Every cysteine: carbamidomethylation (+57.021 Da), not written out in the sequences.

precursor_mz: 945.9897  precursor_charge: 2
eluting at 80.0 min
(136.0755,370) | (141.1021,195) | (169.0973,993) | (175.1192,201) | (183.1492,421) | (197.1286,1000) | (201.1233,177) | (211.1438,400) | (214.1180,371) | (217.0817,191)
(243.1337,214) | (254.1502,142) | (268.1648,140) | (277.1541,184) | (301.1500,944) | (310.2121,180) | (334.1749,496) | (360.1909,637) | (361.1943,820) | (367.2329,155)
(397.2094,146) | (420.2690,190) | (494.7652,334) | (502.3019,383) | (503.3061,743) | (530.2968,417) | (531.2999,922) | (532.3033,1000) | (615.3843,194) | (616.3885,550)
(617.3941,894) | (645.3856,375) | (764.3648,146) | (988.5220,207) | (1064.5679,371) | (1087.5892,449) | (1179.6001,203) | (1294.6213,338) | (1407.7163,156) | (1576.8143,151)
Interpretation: LPLVGGHEGAGVVVGMGENV (60%)
Annotated peaks:
* 183.1492 = a2
* 211.1438 = b2
* 214.1180 = y2-H2O
* 494.7652 = b11^2
* 988.5220 = b11
* 1087.5892 = b12

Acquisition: Source species: Saccharomyces cerevisiae. Experimental condition: medium: YPD. Digestion of the proteins employed trypsin. Which instrument? Q Exactive HF.